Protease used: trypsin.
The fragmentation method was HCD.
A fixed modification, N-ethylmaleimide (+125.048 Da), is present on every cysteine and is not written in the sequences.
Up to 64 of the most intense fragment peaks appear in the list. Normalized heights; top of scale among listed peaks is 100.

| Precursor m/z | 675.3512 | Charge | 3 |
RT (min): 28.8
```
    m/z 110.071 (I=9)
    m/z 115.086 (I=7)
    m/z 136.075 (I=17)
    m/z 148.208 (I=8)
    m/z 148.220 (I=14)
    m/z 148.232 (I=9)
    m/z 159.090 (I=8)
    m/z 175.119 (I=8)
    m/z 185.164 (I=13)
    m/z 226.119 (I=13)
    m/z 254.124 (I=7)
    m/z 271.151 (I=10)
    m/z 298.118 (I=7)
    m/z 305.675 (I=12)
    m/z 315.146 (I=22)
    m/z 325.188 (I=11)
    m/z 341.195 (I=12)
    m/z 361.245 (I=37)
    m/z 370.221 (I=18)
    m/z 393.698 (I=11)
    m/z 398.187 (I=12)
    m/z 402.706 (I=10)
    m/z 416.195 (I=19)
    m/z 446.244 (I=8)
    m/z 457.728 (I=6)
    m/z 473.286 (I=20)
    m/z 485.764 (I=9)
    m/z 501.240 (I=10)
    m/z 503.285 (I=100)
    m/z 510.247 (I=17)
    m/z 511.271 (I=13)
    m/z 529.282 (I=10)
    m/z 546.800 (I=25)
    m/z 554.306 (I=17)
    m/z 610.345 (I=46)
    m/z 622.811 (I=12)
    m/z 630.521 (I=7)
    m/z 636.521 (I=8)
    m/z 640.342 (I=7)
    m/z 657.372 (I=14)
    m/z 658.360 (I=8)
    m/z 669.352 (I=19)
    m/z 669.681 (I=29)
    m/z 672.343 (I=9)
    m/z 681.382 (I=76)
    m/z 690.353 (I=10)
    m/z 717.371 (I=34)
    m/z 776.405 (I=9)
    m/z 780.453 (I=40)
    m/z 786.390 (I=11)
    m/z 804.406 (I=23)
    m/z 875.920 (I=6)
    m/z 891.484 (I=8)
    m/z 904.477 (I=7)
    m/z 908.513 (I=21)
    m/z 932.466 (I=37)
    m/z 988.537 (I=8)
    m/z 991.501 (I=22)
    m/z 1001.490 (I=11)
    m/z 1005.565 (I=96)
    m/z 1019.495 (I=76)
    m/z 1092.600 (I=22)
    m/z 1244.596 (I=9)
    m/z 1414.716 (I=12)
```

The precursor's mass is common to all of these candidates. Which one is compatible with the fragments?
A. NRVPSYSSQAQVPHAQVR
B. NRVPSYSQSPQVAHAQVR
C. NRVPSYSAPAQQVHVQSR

Best fit: B

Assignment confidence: 99%
Interpreted peaks: y9++ = 503.285, y9 = 1005.565, y6 = 681.382, b9 = 1019.495, y5 = 610.345, y7 = 780.453, b8 = 932.466, b6 = 717.371, parent-NH3+++ = 669.681, y10++ = 546.800, b7 = 804.406, y10 = 1092.600, a9 = 991.501, y8 = 908.513, y4 = 473.286, parent-H2O+++ = 669.352, b3 = 370.221, imm Y = 136.075, b9++ = 510.247, b5 = 554.306, internal PQ = 226.119, b13 = 1414.716, y5++ = 305.675, y6++ = 341.195, b11++ = 622.811, b7-H2O++ = 393.698, b9-H2O = 1001.490, internal PQV = 325.188, b7-H2O = 786.390, b7++ = 402.706, b2 = 271.151, b9-H2O++ = 501.240, b11 = 1244.596, a7 = 776.405, imm H = 110.071, b12++ = 672.343, y9-NH3 = 988.537, y8-NH3 = 891.484, y8-NH3++ = 446.244, y1 = 175.119, b2-NH3 = 254.124, b8-H2O++ = 457.728